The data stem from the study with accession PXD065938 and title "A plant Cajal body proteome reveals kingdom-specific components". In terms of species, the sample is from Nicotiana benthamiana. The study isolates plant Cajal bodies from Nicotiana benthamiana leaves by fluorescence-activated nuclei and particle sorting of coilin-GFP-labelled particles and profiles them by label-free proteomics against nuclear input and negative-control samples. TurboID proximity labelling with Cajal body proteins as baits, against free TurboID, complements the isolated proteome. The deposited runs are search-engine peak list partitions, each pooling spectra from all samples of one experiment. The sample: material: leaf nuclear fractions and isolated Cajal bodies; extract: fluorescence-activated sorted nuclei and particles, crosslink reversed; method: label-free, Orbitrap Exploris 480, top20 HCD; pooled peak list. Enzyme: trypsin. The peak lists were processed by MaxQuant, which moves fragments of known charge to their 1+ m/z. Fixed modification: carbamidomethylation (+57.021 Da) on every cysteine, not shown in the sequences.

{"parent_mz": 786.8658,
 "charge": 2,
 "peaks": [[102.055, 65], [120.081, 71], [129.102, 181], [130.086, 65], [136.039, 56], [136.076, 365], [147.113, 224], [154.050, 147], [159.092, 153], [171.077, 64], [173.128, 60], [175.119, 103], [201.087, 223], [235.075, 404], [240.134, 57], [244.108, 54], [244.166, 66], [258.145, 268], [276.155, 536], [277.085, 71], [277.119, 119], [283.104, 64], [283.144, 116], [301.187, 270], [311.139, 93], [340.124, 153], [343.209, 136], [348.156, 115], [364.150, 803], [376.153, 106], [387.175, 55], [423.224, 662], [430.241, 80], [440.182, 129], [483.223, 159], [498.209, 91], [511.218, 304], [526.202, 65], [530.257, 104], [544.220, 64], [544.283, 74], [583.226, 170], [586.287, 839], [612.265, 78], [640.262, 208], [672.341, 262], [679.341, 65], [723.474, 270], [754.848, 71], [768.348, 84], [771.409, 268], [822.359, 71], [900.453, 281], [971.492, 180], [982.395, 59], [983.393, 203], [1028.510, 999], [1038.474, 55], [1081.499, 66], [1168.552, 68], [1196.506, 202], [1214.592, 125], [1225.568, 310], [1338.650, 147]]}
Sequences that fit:
- SM[Oxidation]IGSDSSITNYPGK: good
Formula: C65H105N17O26S | Matched intensity: 19% | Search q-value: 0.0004 | Residues whose order the peaks leave open: S1-M2, S5-I9, T10-Y12, P13-G14
Fragment ions: 235.08 b2; 136.08 imm(Y); 1225.57 y12; 301.19 y3; 147.11 y1; 129.10 y1-H2O; 1338.65 y13; 348.16 b3; 1168.55 y11; 679.34 y6; 130.09 y1-NH3; 171.08 b2-CH4SO
Probably co-isolated: EGGGGWGAEVQNSPAR [z=2] - 175.12 y1; 343.21 y3; 430.24 y4; 544.28 y5; 672.34 y6; 771.41 y7; 900.45 y8; 971.49 y9; 1028.51 y10; 1214.59 y11